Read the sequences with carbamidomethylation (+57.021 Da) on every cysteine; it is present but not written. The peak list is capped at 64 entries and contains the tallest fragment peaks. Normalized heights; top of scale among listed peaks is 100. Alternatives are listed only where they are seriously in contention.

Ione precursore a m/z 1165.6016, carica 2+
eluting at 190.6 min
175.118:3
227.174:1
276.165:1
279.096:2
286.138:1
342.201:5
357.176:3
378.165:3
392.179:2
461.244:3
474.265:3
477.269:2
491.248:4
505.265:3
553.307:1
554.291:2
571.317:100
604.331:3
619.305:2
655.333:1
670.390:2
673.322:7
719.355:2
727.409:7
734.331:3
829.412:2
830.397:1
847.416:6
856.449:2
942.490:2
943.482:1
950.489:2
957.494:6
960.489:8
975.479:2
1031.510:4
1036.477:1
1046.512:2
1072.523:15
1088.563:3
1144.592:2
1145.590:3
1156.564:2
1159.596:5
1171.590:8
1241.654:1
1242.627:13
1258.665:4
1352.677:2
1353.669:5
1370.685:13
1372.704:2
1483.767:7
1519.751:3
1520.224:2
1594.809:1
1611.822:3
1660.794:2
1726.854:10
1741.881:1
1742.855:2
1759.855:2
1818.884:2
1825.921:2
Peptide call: ILDYVDQLQAVDTEGVPPTTR
ID confidence: 90%
Formula: C102H164N26O36; Mass error: +3.6 ppm; Matched intensity: 84%; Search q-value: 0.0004; Observed mass: 2329.189 Da
Peak identities: 175.118 = y1; 227.174 = b2; 276.165 = y2; 279.096 = int(DY); 286.138 = int(AVD); 342.201 = b3; 357.176 = int(DQL); 378.165 = int(DYV); 392.179 = int(LDY); 474.265 = y4; 477.269 = a4; 491.248 = int(LDYV); 505.265 = b4; 553.307 = y5-H2O; 554.291 = y5-NH3; 571.317 = y5; 604.331 = b5; 670.390 = y6; 719.355 = b6; 727.409 = y7; 829.412 = b7-H2O; 830.397 = b7-NH3; 847.416 = b7; 856.449 = y8; 942.490 = b8-H2O; 943.482 = b8-NH3; 957.494 = y9; 1072.523 = y10; 1088.563 = b9; 1159.596 = b10; 1171.590 = y11; 1242.627 = y12; 1258.665 = b11; 1352.677 = y13-H2O; 1353.669 = y13-NH3; 1370.685 = y13; 1483.767 = y14; 1594.809 = y15-NH3; 1611.822 = y15; 1660.794 = b15; 1726.854 = y16; 1742.855 = b16-NH3; 1759.855 = b16; 1825.921 = y17

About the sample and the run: Protease used: trypsin. These are HCD spectra acquired on Q Exactive.